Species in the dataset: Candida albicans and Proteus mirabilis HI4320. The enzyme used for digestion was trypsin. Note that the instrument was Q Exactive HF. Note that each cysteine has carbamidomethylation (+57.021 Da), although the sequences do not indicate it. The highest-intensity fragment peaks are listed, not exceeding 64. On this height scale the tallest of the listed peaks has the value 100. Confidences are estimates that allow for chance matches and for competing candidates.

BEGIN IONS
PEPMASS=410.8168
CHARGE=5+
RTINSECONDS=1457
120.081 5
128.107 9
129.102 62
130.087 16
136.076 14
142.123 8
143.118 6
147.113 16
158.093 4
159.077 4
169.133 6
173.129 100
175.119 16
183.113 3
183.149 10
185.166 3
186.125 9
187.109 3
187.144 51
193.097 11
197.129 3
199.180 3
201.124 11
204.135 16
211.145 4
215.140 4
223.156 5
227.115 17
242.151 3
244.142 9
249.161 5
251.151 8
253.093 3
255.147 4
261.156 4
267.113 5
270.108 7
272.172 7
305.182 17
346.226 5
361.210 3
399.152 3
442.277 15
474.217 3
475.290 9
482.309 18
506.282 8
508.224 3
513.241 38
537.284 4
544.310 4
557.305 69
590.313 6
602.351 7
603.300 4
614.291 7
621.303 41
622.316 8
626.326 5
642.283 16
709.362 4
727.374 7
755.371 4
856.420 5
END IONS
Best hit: TISRPGDEPLKEHDGITGK
Match confidence: 90%
Modified residues: none; Formula: C87H144N26O31; Theoretical neutral mass: 2049.0491 Da; Mass error: -0.7 ppm; Matched intensity: 32%; Protein: tRNA/rRNA methyltransferase (PMI0401, B4EUY2); Neutral mass: 2049.048 Da; Residues the ladder does not order: T1-I2, S3-D7, P9-H13, G15-I16
Annotated peaks: y1-H2O = 129.102, y1-NH3 = 130.087, y1 = 147.113, y2-H2O = 186.125, y2-NH3 = 187.109, a2 = 187.144, b2-H2O = 197.129, y4-NH3++ = 201.124, y2 = 204.135, b2 = 215.140, internal PGD = 270.108, y3 = 305.182, internal PGDE = 399.152, y5 = 475.290, y6 = 590.313, b7-H2O = 709.362, b7 = 727.374, b8 = 856.420